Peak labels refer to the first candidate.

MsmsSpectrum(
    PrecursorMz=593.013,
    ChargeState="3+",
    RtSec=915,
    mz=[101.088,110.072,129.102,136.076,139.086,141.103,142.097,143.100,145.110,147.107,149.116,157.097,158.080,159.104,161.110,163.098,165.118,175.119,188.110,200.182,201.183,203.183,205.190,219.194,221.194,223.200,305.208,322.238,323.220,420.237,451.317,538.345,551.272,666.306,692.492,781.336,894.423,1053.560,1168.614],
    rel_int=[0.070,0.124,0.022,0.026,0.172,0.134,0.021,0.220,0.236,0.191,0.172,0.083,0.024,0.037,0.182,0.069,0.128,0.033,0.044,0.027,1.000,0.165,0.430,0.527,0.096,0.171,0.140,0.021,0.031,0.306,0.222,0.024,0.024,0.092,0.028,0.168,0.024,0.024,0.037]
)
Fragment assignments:
| m/z | ion |
|---|---|
| 451.317 | y1 |
| 420.237 | b1 |
| 551.272 | b2 |
| 666.306 | b3 |
| 781.336 | b4 |
| 894.423 | b5 |
Ranking:
1. [iTRAQ8plex]-DMDDLK[iTRAQ8plex]K[iTRAQ8plex], probability 99%
Formula: C56[13C]21H133N18[15N]3O23S
Intensity explained: 15%
Protein: Sodium/potassium-transporting ATPase subunit alpha (A0A3Q1G984)
Position in protein: 18-24
Order taken from the database: none

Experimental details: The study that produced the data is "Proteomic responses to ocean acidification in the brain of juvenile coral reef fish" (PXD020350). organism=Acanthochromis polyacanthus. Experimental condition: material: whole brain; time: juvenile, 5 weeks old; extract: protein, tryptic peptides, SCX fractionated; mixed channels: control and elevated CO2 (short-term, long-term, inter-generational) for sensitive and tolerant parental phenotypes. Proteins were proteolysed with trypsin. Analysis was carried out on Q Exactive HF.